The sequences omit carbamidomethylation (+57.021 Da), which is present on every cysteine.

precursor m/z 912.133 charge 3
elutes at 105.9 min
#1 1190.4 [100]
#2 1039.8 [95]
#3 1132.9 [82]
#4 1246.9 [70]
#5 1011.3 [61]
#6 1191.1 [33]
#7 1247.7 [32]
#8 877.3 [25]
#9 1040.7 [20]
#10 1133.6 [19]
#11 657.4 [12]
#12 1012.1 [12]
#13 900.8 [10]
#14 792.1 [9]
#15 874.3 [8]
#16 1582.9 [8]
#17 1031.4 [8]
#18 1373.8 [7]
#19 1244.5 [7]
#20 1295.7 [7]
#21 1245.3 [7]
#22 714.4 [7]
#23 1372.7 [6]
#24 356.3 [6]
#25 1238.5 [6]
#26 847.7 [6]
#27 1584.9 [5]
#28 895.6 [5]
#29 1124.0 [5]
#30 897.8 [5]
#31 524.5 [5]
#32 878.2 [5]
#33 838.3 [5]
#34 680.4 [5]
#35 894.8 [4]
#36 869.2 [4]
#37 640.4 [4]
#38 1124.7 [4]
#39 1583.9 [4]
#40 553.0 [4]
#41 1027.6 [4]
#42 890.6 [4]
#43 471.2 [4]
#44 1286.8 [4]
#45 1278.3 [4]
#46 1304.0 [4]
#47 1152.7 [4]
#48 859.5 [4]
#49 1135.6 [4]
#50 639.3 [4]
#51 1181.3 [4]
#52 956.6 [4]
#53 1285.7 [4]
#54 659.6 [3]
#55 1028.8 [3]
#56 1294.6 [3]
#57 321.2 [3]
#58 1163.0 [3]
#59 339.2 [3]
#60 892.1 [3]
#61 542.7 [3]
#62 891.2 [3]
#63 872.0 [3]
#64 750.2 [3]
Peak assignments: 339.2 b3-NH3, 356.3 b3, 471.2 b4, 524.5 y4, 639.3 b5-H2O, 640.4 b5-NH3, 657.4 b5, 680.4 y5, 714.4 b6, 792.1 y13^2, 874.3 y22^3, 956.6 y7, 1011.3 y17^2, 1027.6 y8, 1039.8 y18^2, 1132.9 y19^2, 1135.6 b10-NH3, 1152.7 b10, 1190.4 y20^2, 1246.9 y21^2, 1285.7 y10, 1294.6 b22^2, 1372.7 y11, 1582.9 y13, 1583.9 y13 iso1
Possible peptides: {"NKIDWGPVNQPISEEAFERLYTK": 0.99}
Monoisotopic mass: 2733.3762 Da
Share of listed intensity explained: 63%
Bonds covered: 14 of 22
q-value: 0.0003
Source protein: Phosphoenolpyruvate carboxykinase (ATP) (pckA, P54418)
Protein positions: 71-93
Observed mass: 2733.377 Da

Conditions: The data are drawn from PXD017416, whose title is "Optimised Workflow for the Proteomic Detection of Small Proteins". The sample comes from Bacillus subtilis subsp. subtilis str. 168. The digestion used trypsin. Spectra were acquired by CID fragmentation. Low-resolution MS/MS; allow 0.5 m/z on fragment masses.